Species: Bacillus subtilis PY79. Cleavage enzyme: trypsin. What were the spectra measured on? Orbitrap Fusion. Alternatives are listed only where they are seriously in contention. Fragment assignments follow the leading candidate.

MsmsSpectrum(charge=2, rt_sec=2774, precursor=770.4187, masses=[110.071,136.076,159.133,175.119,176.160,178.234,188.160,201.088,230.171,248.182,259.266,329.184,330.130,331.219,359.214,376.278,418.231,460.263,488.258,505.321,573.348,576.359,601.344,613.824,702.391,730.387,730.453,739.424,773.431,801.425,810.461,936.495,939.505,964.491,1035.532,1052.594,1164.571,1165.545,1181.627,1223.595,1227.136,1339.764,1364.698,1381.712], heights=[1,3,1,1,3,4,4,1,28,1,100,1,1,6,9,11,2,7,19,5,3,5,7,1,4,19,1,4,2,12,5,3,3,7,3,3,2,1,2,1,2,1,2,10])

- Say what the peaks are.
  136.076: Y immonium
201.088: EA internal
230.171: whole tag
331.219: a1
359.214: b1
376.278: y1
460.263: a2
488.258: b2
505.321: y2
573.348: a3
576.359: y3
601.344: b3
702.391: a4
730.387: b4
739.424: y4
773.431: a5
801.425: b5
810.461: y5
936.495: a6
939.505: y6
964.491: b6
1035.532: b7
1052.594: y7
1164.571: b8
1181.627: y8

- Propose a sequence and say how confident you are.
  (tmt)-EEIEAYAEK(tmt) - 0.99